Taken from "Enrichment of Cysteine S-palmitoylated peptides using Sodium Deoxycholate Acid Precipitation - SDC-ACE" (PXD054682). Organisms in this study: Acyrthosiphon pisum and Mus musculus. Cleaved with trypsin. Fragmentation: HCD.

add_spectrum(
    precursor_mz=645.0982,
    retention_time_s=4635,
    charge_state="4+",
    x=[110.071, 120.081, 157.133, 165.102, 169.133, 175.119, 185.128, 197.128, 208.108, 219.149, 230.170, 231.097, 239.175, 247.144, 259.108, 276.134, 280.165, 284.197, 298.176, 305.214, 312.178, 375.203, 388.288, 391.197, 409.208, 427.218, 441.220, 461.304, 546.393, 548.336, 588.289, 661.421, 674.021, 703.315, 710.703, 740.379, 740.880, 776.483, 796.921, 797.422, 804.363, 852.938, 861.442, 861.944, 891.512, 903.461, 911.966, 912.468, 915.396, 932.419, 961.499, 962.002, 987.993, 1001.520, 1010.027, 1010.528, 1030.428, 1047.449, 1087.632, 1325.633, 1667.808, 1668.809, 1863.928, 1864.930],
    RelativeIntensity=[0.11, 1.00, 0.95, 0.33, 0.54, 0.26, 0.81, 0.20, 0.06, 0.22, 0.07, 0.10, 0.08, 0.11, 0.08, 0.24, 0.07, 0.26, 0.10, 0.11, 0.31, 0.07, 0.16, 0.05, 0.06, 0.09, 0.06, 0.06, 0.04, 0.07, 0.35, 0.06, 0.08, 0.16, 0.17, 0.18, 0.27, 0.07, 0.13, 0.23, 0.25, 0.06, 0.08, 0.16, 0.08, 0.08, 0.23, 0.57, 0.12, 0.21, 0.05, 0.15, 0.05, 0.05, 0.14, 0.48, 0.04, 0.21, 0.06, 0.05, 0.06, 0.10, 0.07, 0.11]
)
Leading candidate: ALVFQPVTELK[+304.2071]DQTDFEHR
Estimated confidence: 99%
Next best: n/a
Chemical formula: C110[13C]7H182N28[15N]2O35 | Calculated mass: 2576.3559 Da | Matched intensity: 72% | Cleavages seen: 16 of 18 | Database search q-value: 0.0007 | Protein match: ATP-dependent 6-phosphofructokinase, muscle type (Pfkm, P47857) | Position in protein: 717-735 | Organism: Mus musculus | Neutral mass: 2576.364 Da
Annotated peaks:
mz,ion
110.071,imm(H)
120.081,imm(F)
157.133,a2
169.133,int PV-CO
175.119,y1
185.128,b2
197.128,int PV
219.149,int VF-CO
231.097,int TE
247.144,int VF
276.134,int FQ
280.165,int PVT-H2O
284.197,b3
298.176,int PVT
305.214,intact tag
312.178,y2
375.203,int VFQ
427.218,int PVTE
441.220,y3
546.393,int LK[+304.2071]
548.336,int K[+304.2071]D
588.289,y4
661.421,int LK[+304.2071]D
703.315,y5
740.379,y9^2
740.880,y9^2 iso1
776.483,int TELK[+304.2071]
796.921,y10^2
797.422,y10^2 iso1
804.363,y6
861.442,y11^2
911.966,y12^2
915.396,y7-NH3
932.419,y7
961.499,y13^2
1001.520,y14-NH3^2
1010.027,y14^2
1030.428,y8-NH3
1047.449,y8